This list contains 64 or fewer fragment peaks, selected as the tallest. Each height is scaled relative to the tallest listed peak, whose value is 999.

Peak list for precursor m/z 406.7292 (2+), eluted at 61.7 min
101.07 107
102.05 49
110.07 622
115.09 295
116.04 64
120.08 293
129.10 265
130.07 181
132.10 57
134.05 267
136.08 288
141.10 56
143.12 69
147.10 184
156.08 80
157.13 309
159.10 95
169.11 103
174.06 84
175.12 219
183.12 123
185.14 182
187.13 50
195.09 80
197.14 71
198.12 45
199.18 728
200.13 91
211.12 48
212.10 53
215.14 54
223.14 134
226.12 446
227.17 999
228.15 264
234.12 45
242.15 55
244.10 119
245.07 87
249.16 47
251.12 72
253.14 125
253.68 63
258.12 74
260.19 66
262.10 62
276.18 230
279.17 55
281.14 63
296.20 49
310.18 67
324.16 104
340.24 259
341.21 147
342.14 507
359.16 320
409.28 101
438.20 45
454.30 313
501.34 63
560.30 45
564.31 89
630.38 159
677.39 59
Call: ILLNPQD (toss-up, 45%); else anything else (toss-up, 55%)
Observed mass: 811.444 Da
Labelled peaks: {"a(2)": 199.18, "y(3)": 359.16, "b(4)": 454.30, "y(1)": 134.05, "imm Q": 101.07, "y(2)": 262.10}

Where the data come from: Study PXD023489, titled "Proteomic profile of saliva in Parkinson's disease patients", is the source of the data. The biological source of the sample is Homo sapiens. Sample conditions: material: saliva. Protein cleavage by trypsin. Measured on Q Exactive.